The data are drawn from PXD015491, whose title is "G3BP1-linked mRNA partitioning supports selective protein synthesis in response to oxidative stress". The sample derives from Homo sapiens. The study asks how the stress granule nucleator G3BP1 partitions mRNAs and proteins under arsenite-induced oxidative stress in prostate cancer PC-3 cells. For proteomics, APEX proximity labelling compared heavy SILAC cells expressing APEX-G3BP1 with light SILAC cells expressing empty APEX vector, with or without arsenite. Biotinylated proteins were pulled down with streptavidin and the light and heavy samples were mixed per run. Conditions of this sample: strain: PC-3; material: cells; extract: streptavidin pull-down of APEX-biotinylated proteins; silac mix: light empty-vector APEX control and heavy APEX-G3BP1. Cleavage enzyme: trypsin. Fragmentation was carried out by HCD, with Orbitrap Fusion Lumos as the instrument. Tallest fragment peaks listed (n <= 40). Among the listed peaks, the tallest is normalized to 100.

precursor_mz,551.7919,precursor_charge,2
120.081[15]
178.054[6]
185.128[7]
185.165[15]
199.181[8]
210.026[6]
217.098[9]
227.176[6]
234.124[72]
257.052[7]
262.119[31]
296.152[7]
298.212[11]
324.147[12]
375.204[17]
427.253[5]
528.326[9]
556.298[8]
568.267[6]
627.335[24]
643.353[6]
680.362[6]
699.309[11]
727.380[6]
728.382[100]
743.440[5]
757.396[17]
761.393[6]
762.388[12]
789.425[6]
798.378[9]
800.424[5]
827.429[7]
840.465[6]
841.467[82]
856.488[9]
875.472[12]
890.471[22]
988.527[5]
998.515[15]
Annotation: 185.128 = y(1), 298.212 = y(2), 427.253 = y(3), 556.298 = y(4), 627.335 = y(5), 728.382 = y(6), 841.467 = y(7), 988.527 = y(8), 262.119 = b(2), 375.204 = b(3), 234.124 = a(2), 120.081 = Imm-F
Candidate sequences:
#1 NFITAEELR(+10) [99%]
Chemical formula: C42[13C]6H77N9[15N]4O16; Theoretical neutral mass: 1101.5694 Da; Error: -0.1 ppm; Explained intensity: 60%; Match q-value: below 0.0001; From protein: Alpha-actinin-4 (ACTN4, O43707); Species: Homo sapiens; Measured neutral mass: 1101.569 Da; Order not shown by the fragments: none